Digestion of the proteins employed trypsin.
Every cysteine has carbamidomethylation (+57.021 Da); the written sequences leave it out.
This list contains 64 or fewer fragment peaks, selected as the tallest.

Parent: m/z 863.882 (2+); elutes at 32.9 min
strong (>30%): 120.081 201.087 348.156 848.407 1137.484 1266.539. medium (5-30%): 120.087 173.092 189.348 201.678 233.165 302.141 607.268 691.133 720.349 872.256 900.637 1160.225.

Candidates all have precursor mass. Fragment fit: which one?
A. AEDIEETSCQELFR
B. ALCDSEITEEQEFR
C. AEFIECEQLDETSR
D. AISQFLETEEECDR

It's C: AEFIECEQLDETSR. Matching b and y ions: 1 for A, 0 for B, 7 for C and 0 for D.

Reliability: very strong, 99%
Explained peaks:
120.081: imm F
173.092: a2
201.087: b2
348.156: b3
607.268: y5
720.349: y6
848.407: y7
1137.484: y9
1266.539: y10